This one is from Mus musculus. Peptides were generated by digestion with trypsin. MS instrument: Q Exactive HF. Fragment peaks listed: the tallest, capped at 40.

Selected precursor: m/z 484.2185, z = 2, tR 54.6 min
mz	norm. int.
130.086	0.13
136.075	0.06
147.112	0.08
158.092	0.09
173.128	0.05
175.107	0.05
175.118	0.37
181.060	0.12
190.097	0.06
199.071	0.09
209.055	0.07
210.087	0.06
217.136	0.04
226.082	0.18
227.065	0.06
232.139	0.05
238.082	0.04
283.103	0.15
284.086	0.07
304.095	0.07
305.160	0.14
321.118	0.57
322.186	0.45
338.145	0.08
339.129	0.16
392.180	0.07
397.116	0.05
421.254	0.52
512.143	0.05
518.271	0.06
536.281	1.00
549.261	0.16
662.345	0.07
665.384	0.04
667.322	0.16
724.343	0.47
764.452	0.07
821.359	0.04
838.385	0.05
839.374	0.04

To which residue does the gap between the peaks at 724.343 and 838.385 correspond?
gap=114.042; residue=asparagine (N); residue mass=114.043

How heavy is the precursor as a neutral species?
M = (m/z − 1.00728) × 2 = 966.422 Da.

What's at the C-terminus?
Arginine, i.e. R.

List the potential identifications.
ENGMDVFR (0.99)

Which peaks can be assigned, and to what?
  175.118 y1
  322.186 y2
  421.254 y3
  536.281 y4
  667.322 y5
  724.343 y6
  838.385 y7
  158.092 y1-NH3
  305.160 y2-NH3
  518.271 y4-H2O
  821.359 y7-NH3
  226.082 b2-H2O
  227.065 b2-NH3
  283.103 b3-H2O
  284.086 b3-NH3
  304.095 internal-GMD

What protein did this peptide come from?
Pyruvate carboxylase, mitochondrial (Pc, Q05920), residues 668 to 675 (shared; other genes: 1).

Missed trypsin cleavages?
No missed cleavages.

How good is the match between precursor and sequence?
Against the calculated m/z of 484.2187, the error is -0.5 ppm.